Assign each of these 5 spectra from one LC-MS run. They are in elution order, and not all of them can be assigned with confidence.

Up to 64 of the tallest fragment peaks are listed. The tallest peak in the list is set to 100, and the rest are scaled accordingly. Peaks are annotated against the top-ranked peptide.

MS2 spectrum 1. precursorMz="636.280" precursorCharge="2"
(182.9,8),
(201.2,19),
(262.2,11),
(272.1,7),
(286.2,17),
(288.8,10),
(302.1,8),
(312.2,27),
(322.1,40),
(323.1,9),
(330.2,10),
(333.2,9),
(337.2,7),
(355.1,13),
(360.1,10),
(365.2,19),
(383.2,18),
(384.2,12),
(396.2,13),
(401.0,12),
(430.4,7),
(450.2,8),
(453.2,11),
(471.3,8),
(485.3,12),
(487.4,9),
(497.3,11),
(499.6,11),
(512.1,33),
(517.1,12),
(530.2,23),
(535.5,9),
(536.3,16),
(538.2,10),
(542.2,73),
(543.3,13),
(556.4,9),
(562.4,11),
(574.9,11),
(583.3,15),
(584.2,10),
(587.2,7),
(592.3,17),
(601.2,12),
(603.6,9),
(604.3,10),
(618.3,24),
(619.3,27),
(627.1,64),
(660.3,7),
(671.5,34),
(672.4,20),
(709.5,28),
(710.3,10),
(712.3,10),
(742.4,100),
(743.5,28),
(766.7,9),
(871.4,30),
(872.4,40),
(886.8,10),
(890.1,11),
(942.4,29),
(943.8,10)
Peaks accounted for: 322.1 is y2, 485.3 is y3, 542.2 is y4, 671.5 is y5, 742.4 is y6, 871.4 is y7, 942.4 is y8, 536.3 is y9^2, 201.2 is b2, 330.2 is b3, 401.0 is b4, 530.2 is b5, 601.2 is b6, 182.9 is b2-18, 312.2 is b3-18, 383.2 is b4-18, 512.1 is b5-18, 583.3 is b6-18, 712.3 is b7-18, 302.1 is a3, 627.1 is prec-18^2, 543.3 is y4 isotope, 743.5 is y6 isotope
Best hit: EAEAEAEGYFR (very high)
Molecular formula: C55H78N14O21
Share of listed intensity explained: 55%
Cleavages seen: 8 of 10
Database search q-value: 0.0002

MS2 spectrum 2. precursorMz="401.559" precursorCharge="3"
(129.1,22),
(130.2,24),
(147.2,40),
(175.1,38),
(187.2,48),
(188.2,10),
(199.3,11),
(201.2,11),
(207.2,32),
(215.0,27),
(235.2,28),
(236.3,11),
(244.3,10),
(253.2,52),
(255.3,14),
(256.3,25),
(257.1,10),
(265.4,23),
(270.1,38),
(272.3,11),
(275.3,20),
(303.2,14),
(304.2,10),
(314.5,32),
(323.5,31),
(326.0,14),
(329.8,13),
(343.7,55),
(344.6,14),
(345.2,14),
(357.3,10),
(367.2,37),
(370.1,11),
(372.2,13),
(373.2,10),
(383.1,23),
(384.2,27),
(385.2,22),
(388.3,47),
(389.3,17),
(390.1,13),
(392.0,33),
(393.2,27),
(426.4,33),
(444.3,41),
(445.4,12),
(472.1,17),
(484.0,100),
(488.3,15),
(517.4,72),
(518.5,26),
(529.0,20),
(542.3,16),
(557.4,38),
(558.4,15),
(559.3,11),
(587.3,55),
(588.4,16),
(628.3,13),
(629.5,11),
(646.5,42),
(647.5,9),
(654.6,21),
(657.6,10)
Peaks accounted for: 147.2 is y1, 275.3 is y2, 388.3 is y3, 517.4 is y4, 646.5 is y5, 357.3 is b3, 444.3 is b4, 557.4 is b5, 343.7 is b6^2, 129.1 is y1-18, 529.0 is b9^2 or y9-18^2, 389.3 is y3 isotope, 445.4 is b4 isotope, 518.5 is y4 isotope, 558.4 is b5 isotope, 647.5 is y5 isotope
Best hit: KDLSLEEIQK (very high)
Molecular formula: C52H91N13O19
Share of listed intensity explained: 31%
Cleavages seen: 7 of 9
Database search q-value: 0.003

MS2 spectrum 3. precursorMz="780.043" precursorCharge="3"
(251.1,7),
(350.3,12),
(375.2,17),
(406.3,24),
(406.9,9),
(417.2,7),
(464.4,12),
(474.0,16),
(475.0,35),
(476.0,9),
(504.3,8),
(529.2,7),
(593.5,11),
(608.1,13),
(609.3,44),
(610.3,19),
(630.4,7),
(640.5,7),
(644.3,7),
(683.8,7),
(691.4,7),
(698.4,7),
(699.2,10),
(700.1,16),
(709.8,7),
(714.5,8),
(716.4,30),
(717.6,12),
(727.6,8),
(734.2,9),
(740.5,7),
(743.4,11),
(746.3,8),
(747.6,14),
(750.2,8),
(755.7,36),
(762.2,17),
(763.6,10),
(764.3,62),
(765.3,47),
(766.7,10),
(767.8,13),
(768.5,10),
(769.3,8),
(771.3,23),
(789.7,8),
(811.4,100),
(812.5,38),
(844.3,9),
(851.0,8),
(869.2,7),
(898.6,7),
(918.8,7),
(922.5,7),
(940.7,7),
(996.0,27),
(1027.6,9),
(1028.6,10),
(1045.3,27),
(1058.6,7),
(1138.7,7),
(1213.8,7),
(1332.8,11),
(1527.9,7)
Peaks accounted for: 375.2 is y3, 504.3 is y4, 714.5 is y6, 811.4 is y7, 406.3 is y7^2, 940.7 is y8, 640.5 is b5, 898.6 is b7, 1213.8 is b10, 700.1 is b12^2, 1527.9 is b13, 764.3 is b13^2, 922.5 is y8-18, 755.7 is b13-18^2 or b13-17^2, 1027.6 is b8 or y18^2, 812.5 is y7 isotope
Best hit: RQELLEEEGEGQEPPLEAER (very high)
Molecular formula: C97H156N28O39
Share of listed intensity explained: 37%
Cleavages seen: 8 of 19
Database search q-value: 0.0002

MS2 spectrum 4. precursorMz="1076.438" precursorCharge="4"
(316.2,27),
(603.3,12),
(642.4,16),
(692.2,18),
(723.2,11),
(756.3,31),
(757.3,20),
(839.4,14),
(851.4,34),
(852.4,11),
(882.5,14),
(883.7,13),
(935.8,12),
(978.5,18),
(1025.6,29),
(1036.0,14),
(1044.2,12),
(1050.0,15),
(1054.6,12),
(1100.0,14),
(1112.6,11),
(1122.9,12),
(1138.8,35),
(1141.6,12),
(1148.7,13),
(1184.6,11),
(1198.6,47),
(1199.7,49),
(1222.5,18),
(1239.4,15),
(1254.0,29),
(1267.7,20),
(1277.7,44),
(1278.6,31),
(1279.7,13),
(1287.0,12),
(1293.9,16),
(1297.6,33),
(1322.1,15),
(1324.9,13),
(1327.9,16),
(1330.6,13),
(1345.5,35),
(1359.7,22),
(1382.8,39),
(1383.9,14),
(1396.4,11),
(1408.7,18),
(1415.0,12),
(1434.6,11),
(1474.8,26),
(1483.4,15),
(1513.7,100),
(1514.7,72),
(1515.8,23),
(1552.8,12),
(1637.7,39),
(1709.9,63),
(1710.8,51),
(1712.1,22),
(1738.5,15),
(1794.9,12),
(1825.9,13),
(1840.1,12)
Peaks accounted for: 316.2 is y3, 851.4 is y7, 1513.7 is y13, 1025.6 is b10, 1267.7 is b12, 1382.8 is b13, 1709.9 is b16, 1322.1 is b24^2, 852.4 is y7 isotope, 1383.9 is b13 isotope, 1514.7 is y13 isotope, 1710.8 is b16 isotope
Best hit: NEEGAPQEGILEDMPVDPDNEAYEM[Oxidation]PSEEGYQDYEPEA (low) / NEEGAPQEGILEDM[Oxidation]PVDPDNEAYEMPSEEGYQDYEPEA (very low)
The peaks do not settle the modification site.

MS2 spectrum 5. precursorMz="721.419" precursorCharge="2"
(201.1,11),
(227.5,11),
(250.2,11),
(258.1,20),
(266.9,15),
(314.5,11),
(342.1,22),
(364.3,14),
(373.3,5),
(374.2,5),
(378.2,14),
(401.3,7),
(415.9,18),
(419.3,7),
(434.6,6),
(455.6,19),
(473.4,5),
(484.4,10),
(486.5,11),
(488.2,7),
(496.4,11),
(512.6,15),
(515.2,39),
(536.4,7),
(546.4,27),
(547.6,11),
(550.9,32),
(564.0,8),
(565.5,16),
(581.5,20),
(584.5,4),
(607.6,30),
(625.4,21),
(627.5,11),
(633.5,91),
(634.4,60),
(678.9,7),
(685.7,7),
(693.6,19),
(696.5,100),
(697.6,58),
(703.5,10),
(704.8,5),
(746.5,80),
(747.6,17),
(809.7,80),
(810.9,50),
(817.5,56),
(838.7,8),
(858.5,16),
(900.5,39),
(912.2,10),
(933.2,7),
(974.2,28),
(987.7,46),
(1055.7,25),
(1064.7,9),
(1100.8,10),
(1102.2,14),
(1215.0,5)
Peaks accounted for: 373.3 is y3, 536.4 is y4, 633.5 is y5, 746.5 is y6, 817.5 is y7, 987.7 is y9, 1100.8 is y10, 550.9 is y10^2, 342.1 is b3, 455.6 is b4, 512.6 is b5, 625.4 is b6, 696.5 is b7, 809.7 is b8, 201.1 is a2, 314.5 is a3, 484.4 is a5, 607.6 is b6-18 or y11^2, 697.6 is b7 isotope, 747.6 is y6 isotope, 810.9 is b8 isotope
Best hit: DLLLGLALPYPEK (very high)
Molecular formula: C69H112N14O19
Share of listed intensity explained: 58%
Cleavages seen: 8 of 12
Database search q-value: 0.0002

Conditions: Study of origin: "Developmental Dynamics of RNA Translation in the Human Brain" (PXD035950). This one is from Homo sapiens. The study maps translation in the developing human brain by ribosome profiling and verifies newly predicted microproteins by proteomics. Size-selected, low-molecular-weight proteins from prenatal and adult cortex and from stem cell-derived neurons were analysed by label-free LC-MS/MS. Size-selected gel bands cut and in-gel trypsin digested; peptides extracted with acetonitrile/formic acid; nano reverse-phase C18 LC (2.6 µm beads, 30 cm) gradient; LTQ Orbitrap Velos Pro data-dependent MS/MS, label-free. Recorded for this sample: material: cerebral cortex; time: prenatal. Digest: trypsin. Mass spectrometer: LTQ Orbitrap Velos. Fragmentation method: CID. MS2 resolution: low (0.5 m/z tolerance).